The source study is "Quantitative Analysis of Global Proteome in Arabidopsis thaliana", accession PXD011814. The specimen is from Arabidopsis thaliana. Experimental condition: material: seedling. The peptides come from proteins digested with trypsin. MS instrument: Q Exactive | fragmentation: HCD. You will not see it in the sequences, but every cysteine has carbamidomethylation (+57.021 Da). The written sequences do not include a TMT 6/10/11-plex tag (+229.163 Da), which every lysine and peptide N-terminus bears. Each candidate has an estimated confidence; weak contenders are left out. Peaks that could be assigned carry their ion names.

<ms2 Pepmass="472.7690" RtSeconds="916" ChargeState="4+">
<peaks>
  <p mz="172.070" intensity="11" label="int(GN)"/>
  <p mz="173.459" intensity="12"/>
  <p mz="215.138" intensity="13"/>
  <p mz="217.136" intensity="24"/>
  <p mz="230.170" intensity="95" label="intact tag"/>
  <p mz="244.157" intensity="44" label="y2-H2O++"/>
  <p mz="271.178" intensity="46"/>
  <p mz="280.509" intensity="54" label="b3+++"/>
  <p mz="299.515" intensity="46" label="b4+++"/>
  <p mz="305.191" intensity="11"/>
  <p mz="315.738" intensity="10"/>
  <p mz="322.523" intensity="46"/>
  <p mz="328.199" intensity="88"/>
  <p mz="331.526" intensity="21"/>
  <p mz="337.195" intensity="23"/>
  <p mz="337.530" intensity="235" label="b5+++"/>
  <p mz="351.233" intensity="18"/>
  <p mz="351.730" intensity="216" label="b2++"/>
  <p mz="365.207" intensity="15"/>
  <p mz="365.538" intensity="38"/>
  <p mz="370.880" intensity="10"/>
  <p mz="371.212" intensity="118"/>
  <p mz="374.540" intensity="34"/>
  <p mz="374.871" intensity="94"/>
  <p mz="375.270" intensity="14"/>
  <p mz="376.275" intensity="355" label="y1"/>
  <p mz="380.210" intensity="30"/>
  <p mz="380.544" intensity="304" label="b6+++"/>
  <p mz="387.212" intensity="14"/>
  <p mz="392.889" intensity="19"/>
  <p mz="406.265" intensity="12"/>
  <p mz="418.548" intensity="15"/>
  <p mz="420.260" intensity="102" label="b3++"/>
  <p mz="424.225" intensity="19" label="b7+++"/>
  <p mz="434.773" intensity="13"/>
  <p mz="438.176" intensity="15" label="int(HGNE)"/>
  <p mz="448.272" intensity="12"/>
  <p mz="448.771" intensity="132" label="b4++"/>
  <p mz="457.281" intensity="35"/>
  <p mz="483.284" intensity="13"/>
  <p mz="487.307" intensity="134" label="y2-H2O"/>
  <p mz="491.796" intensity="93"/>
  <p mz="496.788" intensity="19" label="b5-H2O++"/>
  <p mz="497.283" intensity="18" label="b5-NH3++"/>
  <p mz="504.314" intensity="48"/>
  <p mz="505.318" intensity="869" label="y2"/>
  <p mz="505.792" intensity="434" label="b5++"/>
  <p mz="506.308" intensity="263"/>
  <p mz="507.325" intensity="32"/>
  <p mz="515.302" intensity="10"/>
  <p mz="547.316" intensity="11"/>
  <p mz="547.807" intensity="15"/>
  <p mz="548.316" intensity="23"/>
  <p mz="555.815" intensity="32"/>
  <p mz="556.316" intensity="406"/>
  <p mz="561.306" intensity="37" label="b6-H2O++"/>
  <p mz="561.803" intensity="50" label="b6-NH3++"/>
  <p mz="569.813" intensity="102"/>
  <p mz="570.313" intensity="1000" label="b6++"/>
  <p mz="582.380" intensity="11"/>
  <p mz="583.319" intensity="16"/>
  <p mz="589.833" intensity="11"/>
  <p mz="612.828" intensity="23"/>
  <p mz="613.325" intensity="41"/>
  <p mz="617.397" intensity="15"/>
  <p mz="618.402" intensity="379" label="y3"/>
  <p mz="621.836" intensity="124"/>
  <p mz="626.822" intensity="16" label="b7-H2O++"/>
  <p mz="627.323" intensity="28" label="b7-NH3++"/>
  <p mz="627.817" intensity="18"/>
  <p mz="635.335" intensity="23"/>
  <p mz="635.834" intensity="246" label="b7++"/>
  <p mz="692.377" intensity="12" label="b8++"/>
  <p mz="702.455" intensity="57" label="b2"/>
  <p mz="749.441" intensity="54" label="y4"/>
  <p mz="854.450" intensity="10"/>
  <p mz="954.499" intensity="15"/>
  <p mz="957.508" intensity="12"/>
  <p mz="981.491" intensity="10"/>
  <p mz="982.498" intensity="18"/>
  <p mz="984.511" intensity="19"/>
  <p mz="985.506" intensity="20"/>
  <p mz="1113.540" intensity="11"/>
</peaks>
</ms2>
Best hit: KDHGNEMIEK (confidence 99%)
Precursor error: -1.3 ppm
Stretches of unproven order: K1-D2